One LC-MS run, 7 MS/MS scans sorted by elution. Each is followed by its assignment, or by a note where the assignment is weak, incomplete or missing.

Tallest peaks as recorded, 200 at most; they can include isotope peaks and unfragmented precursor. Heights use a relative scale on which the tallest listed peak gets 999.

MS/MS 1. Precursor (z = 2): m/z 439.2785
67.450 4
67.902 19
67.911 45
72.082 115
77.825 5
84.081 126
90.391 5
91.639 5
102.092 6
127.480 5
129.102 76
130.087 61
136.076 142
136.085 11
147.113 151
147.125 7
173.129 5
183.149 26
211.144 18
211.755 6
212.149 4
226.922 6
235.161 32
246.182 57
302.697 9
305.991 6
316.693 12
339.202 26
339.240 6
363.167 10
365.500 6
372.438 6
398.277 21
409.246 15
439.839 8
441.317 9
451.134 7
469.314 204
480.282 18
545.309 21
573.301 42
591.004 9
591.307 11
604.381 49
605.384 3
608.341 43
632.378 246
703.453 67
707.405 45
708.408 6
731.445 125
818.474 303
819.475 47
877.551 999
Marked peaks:
147.113,y1
246.182,y2
409.246,y3
480.282,y4
608.341,y5
707.405,y6
398.277,b3
469.314,b4
235.161,b4(2+)
632.378,b5
316.693,b5(2+)
731.445,b6
129.102,y1-H2O
130.087,y1-NH3
441.317,a4
604.381,a5
703.453,a6
877.551,precursor
363.167,int(QAY)
72.082,imm(V)
84.081,imm(K-NH3)
136.076,imm(Y)
605.384,a5 M+1
708.408,y6 M+1
First choice: K(+42.05)VQAYVK
Estimated confidence: fairly confident
Also possible: n/a
Calculated monoisotopic mass: 876.5433 Da; Observed mass: 876.542 Da

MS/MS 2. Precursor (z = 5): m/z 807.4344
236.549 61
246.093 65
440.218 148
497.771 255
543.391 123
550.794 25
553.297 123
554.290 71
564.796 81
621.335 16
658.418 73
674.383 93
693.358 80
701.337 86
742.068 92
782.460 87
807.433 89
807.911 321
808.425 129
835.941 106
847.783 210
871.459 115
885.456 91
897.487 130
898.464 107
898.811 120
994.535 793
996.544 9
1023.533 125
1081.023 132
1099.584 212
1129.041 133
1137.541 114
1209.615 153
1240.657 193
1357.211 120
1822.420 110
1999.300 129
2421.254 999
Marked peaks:
782.460,y8
897.487,y9
994.535,y10
497.771,y10(2+)
1209.615,y12
1240.657,b10
807.433,precursor(5+)
First choice: WQTHLINPHIILSKEPQGFIADATINTPN(+0.98)GHLVASAK
Estimated confidence: tentative
Also possible: n/a
Observed mass: 4032.136 Da

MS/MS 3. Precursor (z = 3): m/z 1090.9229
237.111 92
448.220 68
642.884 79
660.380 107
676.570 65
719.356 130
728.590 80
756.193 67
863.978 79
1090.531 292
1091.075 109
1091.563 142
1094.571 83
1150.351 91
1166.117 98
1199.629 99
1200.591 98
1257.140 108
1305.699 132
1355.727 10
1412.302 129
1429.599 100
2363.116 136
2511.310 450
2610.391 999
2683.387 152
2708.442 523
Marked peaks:
1199.629,y22(2+)
2511.310,y23
2610.391,y24
1305.699,y24(2+)
448.220,b4
660.380,b6
863.978,b16(2+)
1355.727,b25(2+)
First choice: LGYNLVVLDSQNNPAKELANVQDLTVRGTK picked at isotope +1
Estimated confidence: tentative
Also possible: n/a
Observed mass: 3269.747 Da (M+1 peak)

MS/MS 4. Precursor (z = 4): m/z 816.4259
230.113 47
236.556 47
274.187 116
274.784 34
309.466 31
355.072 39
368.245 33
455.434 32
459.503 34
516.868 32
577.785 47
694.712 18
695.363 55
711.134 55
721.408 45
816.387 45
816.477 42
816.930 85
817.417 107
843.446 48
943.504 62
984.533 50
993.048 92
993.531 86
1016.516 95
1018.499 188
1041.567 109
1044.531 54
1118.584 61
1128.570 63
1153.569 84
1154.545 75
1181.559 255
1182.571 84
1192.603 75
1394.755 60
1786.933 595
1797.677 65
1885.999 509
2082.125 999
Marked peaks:
274.187,y2
721.408,y13(2+)
843.446,y15(2+)
1786.933,y16
1885.999,y17
943.504,y17(2+)
2082.125,y19
1041.567,y19(2+)
694.712,y19(3+)
1018.499,b10
1181.559,b11
984.533,y18-NH3(2+)
1153.569,a11
1182.571,b11 M+1
First choice: ALTERN(+0.98)GFAGYPVVTEDNELVGIITGRDVR
Estimated confidence: fairly confident
Also possible: n/a
Calculated monoisotopic mass: 3261.6630 Da; Observed mass: 3261.674 Da

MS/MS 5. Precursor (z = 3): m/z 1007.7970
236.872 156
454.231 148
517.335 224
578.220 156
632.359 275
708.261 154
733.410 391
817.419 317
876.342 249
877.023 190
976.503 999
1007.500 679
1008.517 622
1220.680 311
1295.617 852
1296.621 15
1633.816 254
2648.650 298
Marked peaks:
517.335,y5
632.359,y6
733.410,y7
976.503,y9
1295.617,y12
1633.816,y15
817.419,y15(2+)
454.231,int(PLQD)
1296.621,y12 M+1
First choice: YDVSSTGTGGGGGEYPLQDGFGWTN(+0.98)GVTLK
Estimated confidence: tentative
Also possible: n/a
Observed mass: 3020.369 Da

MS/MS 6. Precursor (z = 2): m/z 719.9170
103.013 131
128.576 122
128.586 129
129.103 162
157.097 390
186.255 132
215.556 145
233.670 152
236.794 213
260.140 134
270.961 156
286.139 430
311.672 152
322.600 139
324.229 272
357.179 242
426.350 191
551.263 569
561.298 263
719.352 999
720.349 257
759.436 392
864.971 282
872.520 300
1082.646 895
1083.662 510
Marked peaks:
561.298,y6
759.436,y8
872.520,y9
1082.646,y11
157.097,b1
286.139,b2
357.179,b3
129.103,a1
324.229,int(PLI)
First choice: (+43.01)-LEAPLIVVATQGGK
Estimated confidence: tentative
Also possible: n/a
Observed mass: 1437.819 Da

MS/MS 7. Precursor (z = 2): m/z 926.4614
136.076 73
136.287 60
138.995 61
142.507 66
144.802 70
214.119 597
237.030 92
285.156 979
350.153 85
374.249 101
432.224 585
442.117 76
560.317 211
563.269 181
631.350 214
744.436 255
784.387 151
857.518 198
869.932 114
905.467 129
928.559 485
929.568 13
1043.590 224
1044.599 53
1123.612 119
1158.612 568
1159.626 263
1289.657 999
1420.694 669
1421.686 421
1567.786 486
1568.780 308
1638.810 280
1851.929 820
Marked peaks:
374.249,y3
560.317,y5
631.350,y6
744.436,y7
857.518,y8
928.559,y9
1043.590,y10
1158.612,y11
1289.657,y12
1420.694,y13
1567.786,y14
784.387,y14(2+)
1638.810,y15
214.119,b2
285.156,b3
432.224,b4
563.269,b5
350.153,int(AFM)
929.568,y9 M+1
1044.599,y10 M+1
1421.686,y13 M+1
1568.780,y14 M+1
First choice: (+43.01)-AVAFMMDDALLAGERAK
Estimated confidence: fairly confident
Also possible: n/a
Calculated monoisotopic mass: 1850.9019 Da; Observed mass: 1850.908 Da

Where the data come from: Organism of origin: Salmonella enterica subsp. enterica serovar Typhimurium str. 14028S. The study examines how Salmonella Typhimurium adapts its proteome to growth outside the host, combining nutrient-rich (LB) or minimal (PCN) medium with growth temperatures from 8 °C to 37 °C. Whole-cell lysates of wild-type cultures at late-log phase were analysed by label-free quantification, with three biological replicates per condition. Each lower temperature was compared with 37 °C in the same medium. Late-log cells lysed in 9.3 M urea; DTT reduction, iodoacetamide alkylation, LysC/trypsin digestion; nano-LC on PepMap C18 (50 cm, 180 min gradient) with Q Exactive Plus, data-dependent MS/MS, label-free quantification. Experimental condition: strain: 14028s (NCTC 12023); genotype: wild type; material: whole cell lysate; treatment: growth temperature 20 °C; medium: LB medium. Protease for the digest: trypsin.